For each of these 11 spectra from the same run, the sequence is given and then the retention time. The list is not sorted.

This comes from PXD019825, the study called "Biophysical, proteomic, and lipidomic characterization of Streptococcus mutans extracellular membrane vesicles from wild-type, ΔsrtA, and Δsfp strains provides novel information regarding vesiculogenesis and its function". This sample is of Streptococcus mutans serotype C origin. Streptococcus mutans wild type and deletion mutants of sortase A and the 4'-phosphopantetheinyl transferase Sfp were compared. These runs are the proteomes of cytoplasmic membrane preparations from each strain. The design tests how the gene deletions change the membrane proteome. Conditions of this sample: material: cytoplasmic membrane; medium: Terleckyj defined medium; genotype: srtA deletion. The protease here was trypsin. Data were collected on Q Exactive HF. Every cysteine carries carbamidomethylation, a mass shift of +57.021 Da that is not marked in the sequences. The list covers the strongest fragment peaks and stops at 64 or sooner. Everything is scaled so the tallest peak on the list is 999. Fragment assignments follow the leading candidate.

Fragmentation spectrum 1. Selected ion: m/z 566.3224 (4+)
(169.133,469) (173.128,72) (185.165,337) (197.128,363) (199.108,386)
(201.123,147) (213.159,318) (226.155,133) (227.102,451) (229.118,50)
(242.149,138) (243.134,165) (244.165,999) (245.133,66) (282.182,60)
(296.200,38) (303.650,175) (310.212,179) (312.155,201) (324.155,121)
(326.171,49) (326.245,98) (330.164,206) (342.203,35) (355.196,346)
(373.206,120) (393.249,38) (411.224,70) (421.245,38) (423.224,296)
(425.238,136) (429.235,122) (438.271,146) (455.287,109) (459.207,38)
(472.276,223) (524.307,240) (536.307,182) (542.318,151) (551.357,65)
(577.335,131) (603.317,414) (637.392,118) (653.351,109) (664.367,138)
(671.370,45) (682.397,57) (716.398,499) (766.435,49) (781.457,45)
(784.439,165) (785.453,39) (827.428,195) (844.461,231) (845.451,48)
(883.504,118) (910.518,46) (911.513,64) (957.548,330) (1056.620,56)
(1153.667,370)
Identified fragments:
244.165 → y2
716.398 → y6
169.133 → internal VP-CO
227.102 → internal PE
603.317 → y5
199.108 → internal PE-CO
1153.667 → y10
197.128 → internal VP
355.196 → y3-H2O
185.165 → a2
957.548 → y8
213.159 → b2
423.224 → internal VPEP
524.307 → b5-H2O
844.461 → y7
472.276 → y4
330.164 → internal LES
312.155 → internal LES-H2O
827.428 → y7-NH3
536.307 → internal PEPVI
310.212 → internal PVI
243.134 → internal LE
784.439 → b7
542.318 → b5
201.123 → internal SI
438.271 → internal PVIQ
242.149 → internal IQ
664.367 → internal PEPVIQ
226.155 → y2-H2O
577.335 → y10^2
429.235 → internal SIEV
324.155 → internal PEP
373.206 → y3
637.392 → b6-H2O
883.504 → b8
455.287 → b4
326.245 → b3
173.128 → internal SI-CO
245.133 → internal LM
551.357 → internal PVIQL
682.397 → internal PVIQLM
1056.620 → y9
229.118 → internal EV
326.171 → internal EVP
766.435 → b7-H2O
459.207 → internal ESIE
342.203 → internal IEV
ID: VILESIEVPEPVIQLMVEPK
Estimated confidence: 99%
Could also be: none
Recorded at 130.7 min

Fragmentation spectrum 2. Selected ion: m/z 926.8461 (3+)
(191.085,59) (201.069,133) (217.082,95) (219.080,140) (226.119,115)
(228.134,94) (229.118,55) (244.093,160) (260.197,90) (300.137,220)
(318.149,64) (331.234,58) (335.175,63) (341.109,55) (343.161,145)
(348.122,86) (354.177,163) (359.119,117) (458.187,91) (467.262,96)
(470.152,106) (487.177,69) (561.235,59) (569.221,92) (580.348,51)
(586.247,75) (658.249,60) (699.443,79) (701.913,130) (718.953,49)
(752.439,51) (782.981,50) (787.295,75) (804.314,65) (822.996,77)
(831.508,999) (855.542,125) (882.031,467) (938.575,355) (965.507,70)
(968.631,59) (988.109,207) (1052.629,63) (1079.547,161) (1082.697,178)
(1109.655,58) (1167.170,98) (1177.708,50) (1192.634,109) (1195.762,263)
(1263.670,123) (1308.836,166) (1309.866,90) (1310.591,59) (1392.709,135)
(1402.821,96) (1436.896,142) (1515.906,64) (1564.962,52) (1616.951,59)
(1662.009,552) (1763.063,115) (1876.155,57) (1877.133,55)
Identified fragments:
831.508 → y15^2
1662.009 → y15
882.031 → y16^2
938.575 → y17^2
1195.762 → y11
300.137 → b3-H2O
988.109 → y18^2
1308.836 → y12
354.177 → internal PQQ
244.093 → internal QD
343.161 → internal VQD
1436.896 → y13
219.080 → b2
201.069 → b2-H2O
855.542 → y8
359.119 → internal DNE
1763.063 → y16
226.119 → internal PQ
1167.170 → y21^2
467.262 → internal PQQI
228.134 → internal VQ
458.187 → internal DNEV
260.197 → y2
699.443 → y7
822.996 → y15-NH3^2
787.295 → b7-NH3
487.177 → internal QDNE
804.314 → b7
318.149 → b3
1052.629 → y19^2
658.249 → b6-NH3
561.235 → b5
191.085 → a2
968.631 → y9
1109.655 → y20^2
331.234 → y3
1876.155 → y17
341.109 → internal DNE-H2O
229.118 → internal EV
1564.962 → y14
580.348 → internal PQQII
782.981 → y14^2
718.953 → y13^2
ID: MSVQDNEVLTPQQIINIRPVTAAIK
Estimated confidence: 99%
Could also be: none
Recorded at 96.4 min

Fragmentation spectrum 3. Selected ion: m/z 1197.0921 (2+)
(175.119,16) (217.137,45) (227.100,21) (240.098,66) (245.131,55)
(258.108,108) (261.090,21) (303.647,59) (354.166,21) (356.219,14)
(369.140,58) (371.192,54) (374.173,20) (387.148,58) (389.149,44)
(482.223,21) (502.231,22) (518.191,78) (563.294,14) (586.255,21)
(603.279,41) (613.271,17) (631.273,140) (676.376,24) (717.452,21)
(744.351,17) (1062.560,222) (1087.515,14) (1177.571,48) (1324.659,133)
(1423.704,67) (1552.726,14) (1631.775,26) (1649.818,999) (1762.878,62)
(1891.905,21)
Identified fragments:
1649.818 → y15
1062.560 → y10
631.273 → b5
1324.659 → y12
258.108 → internal EQ
518.191 → internal MEQE
1423.704 → y13
240.098 → internal EQ-H2O
1762.878 → y16
387.148 → internal EQE
369.140 → internal EQE-H2O
245.131 → b2
371.192 → internal QEI
1177.571 → y11
217.137 → a2
389.149 → internal MEQ
603.279 → a5
676.376 → y6
502.231 → b4
227.100 → internal PE
261.090 → internal ME
374.173 → b3
613.271 → b5-H2O
744.351 → b6
175.119 → y1
563.294 → y5
ID: IMEQEIPEVFDGTVEIMSVAR
Estimated confidence: 99%
Could also be: none
Recorded at 125.7 min

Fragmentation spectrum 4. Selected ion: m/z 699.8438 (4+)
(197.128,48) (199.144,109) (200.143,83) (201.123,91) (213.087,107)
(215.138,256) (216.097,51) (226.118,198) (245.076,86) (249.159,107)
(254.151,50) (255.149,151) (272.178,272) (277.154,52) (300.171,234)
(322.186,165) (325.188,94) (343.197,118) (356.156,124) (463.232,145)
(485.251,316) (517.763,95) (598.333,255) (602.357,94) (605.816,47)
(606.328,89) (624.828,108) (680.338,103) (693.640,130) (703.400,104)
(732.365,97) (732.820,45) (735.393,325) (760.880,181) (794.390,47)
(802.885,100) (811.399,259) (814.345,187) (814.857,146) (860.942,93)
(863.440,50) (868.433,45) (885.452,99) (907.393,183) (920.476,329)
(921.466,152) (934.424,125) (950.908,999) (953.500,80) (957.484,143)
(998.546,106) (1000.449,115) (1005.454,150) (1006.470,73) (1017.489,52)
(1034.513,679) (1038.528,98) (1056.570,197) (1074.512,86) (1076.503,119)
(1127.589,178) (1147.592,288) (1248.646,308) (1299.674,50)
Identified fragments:
1034.513 → y8
920.476 → y7
735.393 → y5
485.251 → y3
1248.646 → y10
1147.592 → y9
272.178 → a2
811.399 → y14^2
215.138 → internal TI
598.333 → y4
300.171 → b2
760.880 → y13^2
322.186 → y2
1005.454 → b9
463.232 → b3
934.424 → b8
1076.503 → b10
343.197 → internal QTI
624.828 → y10^2
249.159 → internal LY-CO
680.338 → y11-NH3^2
802.885 → y14-NH3^2
732.365 → y12^2
517.763 → y8^2
325.188 → internal QTI-H2O
860.942 → y15^2
201.123 → internal VT
245.076 → internal ED
1017.489 → y8-NH3
277.154 → internal LY
216.097 → internal SQ
863.440 → y6
197.128 → internal TI-H2O
ID: WLYLGEDGAAVTGSQTINGQHLYFR
Estimated confidence: 90%
Could also be: none
Recorded at 95.2 min

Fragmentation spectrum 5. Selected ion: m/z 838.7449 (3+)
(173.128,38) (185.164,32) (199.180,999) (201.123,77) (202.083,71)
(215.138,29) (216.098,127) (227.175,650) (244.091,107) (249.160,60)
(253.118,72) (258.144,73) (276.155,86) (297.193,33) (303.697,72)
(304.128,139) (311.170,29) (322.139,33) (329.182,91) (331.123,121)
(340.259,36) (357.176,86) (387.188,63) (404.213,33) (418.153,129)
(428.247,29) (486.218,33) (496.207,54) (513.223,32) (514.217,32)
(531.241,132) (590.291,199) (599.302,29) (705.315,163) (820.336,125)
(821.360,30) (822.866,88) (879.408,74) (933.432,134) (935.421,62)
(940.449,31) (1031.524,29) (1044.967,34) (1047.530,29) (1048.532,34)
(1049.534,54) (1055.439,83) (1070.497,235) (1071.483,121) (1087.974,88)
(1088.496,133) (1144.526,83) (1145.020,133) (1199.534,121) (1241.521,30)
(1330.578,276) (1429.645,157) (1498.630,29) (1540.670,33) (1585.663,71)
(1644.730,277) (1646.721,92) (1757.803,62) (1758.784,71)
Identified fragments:
199.180 → a2
227.175 → b2
1644.730 → y13
1330.578 → y10
1070.497 → y8
590.291 → y4
705.315 → y5
1429.645 → y11
933.432 → y7
1145.020 → y19^2 iso1
418.153 → internal SSNE
216.098 → internal SQ
820.336 → y6
331.123 → internal SNE
1199.534 → y9
244.091 → internal NE
329.182 → internal ISQ
822.866 → y13^2
1087.974 → y18^2
276.155 → y2
357.176 → internal NEI
1144.526 → y19^2
201.123 → internal LS
879.408 → y14^2
258.144 → y2-H2O
202.083 → internal SN
387.188 → y3-NH3
935.421 → y15-NH3^2
1757.803 → y14
173.128 → internal LS-CO
340.259 → b3
1540.670 → y12-NH3
404.213 → y3
428.247 → internal ISQV
311.170 → internal ISQ-H2O
ID: IILSSNEISQVMEHLDDWQEK
Estimated confidence: 99%
Could also be: none
Recorded at 117.9 min

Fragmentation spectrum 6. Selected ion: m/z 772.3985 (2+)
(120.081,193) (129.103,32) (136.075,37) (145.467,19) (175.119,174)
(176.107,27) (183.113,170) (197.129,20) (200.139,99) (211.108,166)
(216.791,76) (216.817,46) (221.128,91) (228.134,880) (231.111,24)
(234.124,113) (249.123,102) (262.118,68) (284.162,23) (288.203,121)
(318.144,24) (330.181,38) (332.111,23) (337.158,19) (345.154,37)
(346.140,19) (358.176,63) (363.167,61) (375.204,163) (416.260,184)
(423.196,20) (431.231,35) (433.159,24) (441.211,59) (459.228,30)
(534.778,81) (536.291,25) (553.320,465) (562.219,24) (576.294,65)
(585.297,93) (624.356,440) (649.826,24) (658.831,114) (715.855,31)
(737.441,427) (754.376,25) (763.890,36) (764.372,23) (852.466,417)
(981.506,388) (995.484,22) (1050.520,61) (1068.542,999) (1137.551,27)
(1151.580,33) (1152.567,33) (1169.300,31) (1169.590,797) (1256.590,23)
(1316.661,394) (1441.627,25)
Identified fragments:
1068.542 → y9
228.134 → b2
1169.590 → y10
553.320 → y4
624.356 → y5
737.441 → y6
852.466 → y7
1316.661 → y11
981.506 → y8
120.081 → Imm-F
416.260 → y3
175.119 → y1
211.108 → b2-NH3
375.204 → b3
288.203 → y2
658.831 → y11^2
234.124 → internal NF-CO
249.123 → internal FT
200.139 → a2
585.297 → y10^2
221.128 → internal FT-CO
534.778 → y9^2
262.118 → internal NF
576.294 → y10-H2O^2
358.176 → b3-NH3
363.167 → internal NFT
345.154 → internal NFT-H2O
1151.580 → y10-H2O
1152.567 → y10-NH3
715.855 → y12^2
459.228 → b4-NH3
536.291 → y4-NH3
231.111 → internal FT-H2O
433.159 → internal TSED
649.826 → y11-H2O^2
332.111 → internal SED
1256.590 → b11
ID: LNFTSEDLAHQIR
Estimated confidence: 99%
Could also be: none
Recorded at 58.3 min

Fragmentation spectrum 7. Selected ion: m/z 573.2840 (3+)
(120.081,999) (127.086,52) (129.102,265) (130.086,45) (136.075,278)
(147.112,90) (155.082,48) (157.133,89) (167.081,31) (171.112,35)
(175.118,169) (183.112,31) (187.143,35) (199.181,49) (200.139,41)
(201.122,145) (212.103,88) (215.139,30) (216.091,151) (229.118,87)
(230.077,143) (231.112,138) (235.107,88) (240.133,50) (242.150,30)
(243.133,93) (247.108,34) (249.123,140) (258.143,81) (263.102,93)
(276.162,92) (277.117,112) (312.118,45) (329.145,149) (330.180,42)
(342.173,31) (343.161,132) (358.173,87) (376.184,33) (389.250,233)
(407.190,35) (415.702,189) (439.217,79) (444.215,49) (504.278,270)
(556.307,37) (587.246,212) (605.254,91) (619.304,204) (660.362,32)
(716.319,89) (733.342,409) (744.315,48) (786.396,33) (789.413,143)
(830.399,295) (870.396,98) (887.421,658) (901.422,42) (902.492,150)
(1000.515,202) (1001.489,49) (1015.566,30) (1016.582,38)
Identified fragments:
120.081 → Imm-F
887.421 → y8
733.342 → y6
830.399 → y7
504.278 → y4
389.250 → y3
587.246 → b5-H2O
619.304 → y5
1000.515 → y9
415.702 → y7^2
175.118 → y1
329.145 → internal VND
201.122 → internal DI-CO
230.077 → internal ND
249.123 → a2
343.161 → internal NDI
277.117 → b2
870.396 → y8-NH3
276.162 → y2
605.254 → b5
716.319 → y6-NH3
212.103 → internal PN
358.173 → b3-H2O
229.118 → internal DI
127.086 → internal GP-CO
444.215 → y8^2
155.082 → internal GP
187.143 → internal IT-CO
407.190 → y7-NH3^2
171.112 → internal LG
376.184 → b3
786.396 → y14-NH3^2
215.139 → internal IT
ID: EFVNDILGPNDDITR
Estimated confidence: 99%
Could also be: none
Recorded at 86.4 min

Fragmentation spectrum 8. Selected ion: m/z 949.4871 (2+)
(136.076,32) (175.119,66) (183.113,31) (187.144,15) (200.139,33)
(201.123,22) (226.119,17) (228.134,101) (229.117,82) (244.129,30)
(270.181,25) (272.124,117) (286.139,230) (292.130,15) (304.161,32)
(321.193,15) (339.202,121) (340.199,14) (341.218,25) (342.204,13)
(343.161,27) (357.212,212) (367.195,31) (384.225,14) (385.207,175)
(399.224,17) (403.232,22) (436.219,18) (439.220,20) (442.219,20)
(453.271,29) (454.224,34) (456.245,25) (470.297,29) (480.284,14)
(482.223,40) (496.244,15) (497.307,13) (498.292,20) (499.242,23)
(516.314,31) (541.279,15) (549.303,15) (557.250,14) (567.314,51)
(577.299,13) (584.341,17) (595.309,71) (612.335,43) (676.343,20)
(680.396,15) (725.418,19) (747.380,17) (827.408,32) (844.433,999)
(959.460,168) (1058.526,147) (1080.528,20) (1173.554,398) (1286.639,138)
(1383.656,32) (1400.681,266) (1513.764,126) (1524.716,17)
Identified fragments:
844.433 → y7
1173.554 → y10
1400.681 → y12
286.139 → b3
357.212 → a4
385.207 → b4
959.460 → y8
1058.526 → y9
1286.639 → y11
1513.764 → y13
272.124 → internal DGV
228.134 → internal IN
229.117 → b2
595.309 → b6-NH3
175.119 → y1
612.335 → b6
200.139 → internal IN-CO
1383.656 → y12-NH3
304.161 → y2
827.408 → y7-NH3
516.314 → y4
367.195 → b4-H2O
470.297 → a5
343.161 → internal NID
456.245 → internal INID
341.218 → internal INI
270.181 → internal GVI
403.232 → y3
201.123 → a2
498.292 → b5
676.343 → y5
725.418 → b7
584.341 → a6
747.380 → y6
541.279 → internal PACLV
480.284 → b5-H2O
384.225 → internal GVIN
342.204 → internal LVE
ID: LDGVINIDVDPACLVER
Estimated confidence: 99%
Could also be: none
Recorded at 107.9 min

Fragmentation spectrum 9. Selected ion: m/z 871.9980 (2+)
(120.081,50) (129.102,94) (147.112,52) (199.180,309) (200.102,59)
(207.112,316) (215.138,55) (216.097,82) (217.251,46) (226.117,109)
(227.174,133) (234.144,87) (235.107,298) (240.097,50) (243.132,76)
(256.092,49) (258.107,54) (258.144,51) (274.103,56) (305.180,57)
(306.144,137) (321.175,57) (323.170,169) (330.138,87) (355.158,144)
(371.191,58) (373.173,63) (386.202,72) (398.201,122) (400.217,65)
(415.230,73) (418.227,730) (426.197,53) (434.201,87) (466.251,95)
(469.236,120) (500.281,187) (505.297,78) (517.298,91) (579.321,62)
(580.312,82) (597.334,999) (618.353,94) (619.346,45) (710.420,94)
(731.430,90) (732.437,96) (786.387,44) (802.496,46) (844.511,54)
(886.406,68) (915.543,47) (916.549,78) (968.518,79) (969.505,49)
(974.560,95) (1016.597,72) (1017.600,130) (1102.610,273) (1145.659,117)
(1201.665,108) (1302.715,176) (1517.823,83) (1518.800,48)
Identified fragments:
418.227 → y4
199.180 → a2
227.174 → b2
129.102 → y1-H2O
618.353 → y6
517.298 → y5
731.430 → y7
234.144 → y2
1016.597 → y10
400.217 → y4-H2O
373.173 → internal GTDV
371.191 → internal VPSS
321.175 → y3
274.103 → internal GTD
844.511 → y8
147.112 → y1
256.092 → internal GTD-H2O
915.543 → y9
ID: LIGTDVQTAILTVPSSK
Estimated confidence: 99%
Could also be: none
Probable co-eluting peptide: SFAQPQESTTLESQLEQLPPQQK [z=3] - b2 235.107, b3 306.144, b4 434.201, y4 500.281, y5 597.334, y6 710.420
Recorded at 83.9 min

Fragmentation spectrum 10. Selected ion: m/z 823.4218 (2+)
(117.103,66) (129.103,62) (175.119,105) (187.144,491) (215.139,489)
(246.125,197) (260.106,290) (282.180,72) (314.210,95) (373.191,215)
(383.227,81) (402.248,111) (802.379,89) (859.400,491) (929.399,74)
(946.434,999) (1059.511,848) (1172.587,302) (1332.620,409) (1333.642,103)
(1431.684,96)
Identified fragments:
946.434 → y9
1059.511 → y10
187.144 → a2
859.400 → y8
215.139 → b2
1332.620 → y12
1172.587 → y11
260.106 → internal VC
373.191 → internal IVC
402.248 → y3
175.119 → y1
1431.684 → y13
314.210 → b3
802.379 → y7
929.399 → y9-NH3
ID: TIVCIISGGNNDINR
Estimated confidence: 99%
Could also be: none
Recorded at 60.9 min

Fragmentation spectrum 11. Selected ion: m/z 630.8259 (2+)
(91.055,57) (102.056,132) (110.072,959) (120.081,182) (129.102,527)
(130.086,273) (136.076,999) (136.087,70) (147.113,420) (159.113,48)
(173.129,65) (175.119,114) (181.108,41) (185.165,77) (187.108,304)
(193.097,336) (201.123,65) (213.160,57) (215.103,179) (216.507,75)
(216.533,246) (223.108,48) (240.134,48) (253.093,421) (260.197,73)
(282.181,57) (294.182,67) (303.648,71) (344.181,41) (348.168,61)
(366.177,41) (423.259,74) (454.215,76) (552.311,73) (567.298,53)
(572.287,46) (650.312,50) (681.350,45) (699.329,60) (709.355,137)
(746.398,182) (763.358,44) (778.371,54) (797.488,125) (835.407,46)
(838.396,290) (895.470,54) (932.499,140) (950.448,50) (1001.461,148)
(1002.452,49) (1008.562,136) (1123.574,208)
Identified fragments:
136.076 → Imm-Y
110.072 → Imm-H
129.102 → y1-H2O
253.093 → b2
147.113 → y1
838.396 → b7
130.086 → y1-NH3
1123.574 → y9
1001.461 → b8
709.355 → b6
1008.562 → y8
102.056 → Imm-E
423.259 → y3
552.311 → y4
260.197 → y2
348.168 → b3-H2O
895.470 → y7
681.350 → y5
344.181 → internal TLE
366.177 → b3
ID: HDLTLEEYLK
Estimated confidence: 99%
Could also be: none
Recorded at 62.2 min